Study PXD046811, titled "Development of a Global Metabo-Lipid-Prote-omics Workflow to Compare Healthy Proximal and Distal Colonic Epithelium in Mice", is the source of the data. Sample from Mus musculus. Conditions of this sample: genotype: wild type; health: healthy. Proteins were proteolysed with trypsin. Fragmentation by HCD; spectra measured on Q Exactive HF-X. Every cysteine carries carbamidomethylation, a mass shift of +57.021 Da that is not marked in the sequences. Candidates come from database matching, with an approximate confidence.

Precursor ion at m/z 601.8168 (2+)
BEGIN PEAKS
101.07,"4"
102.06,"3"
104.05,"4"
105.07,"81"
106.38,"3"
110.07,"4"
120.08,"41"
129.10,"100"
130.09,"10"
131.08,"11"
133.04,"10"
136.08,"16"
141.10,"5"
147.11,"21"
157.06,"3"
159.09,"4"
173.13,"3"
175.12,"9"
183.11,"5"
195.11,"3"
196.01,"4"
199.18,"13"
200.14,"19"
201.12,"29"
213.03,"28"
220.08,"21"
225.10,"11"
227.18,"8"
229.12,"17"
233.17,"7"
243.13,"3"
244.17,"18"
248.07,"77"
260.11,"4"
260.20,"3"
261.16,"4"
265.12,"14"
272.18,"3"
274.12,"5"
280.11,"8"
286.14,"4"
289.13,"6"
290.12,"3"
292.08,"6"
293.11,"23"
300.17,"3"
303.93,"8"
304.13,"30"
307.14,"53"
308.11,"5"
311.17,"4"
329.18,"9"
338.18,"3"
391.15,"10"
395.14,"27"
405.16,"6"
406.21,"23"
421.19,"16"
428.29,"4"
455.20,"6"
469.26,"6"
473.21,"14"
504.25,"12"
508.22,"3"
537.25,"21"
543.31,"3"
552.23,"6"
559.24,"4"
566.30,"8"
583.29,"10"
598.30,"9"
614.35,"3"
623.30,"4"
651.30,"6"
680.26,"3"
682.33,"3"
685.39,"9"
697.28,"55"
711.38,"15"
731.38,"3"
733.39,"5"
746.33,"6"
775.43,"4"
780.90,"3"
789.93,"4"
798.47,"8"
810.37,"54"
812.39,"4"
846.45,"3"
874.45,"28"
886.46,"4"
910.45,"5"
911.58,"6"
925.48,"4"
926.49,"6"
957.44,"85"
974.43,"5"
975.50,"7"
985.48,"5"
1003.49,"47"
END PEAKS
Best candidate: AKEYLEFFR
Assignment confidence: confident
Mass error: +4.9 ppm; Cleavages seen: 6 of 8; Measured neutral mass: 1201.619 Da
Identified fragments: 102.06 imm. E, 120.08 imm. F, 136.08 imm. Y, 175.12 y_1, 183.11 b_2-NH3, 200.14 b_2, 311.17 b_3-H2O, 329.18 b_3, 566.30 y_8(2+), 598.30 y_4, 711.38 y_5, 874.45 y_6, 985.48 y_7-H2O, 1003.49 y_7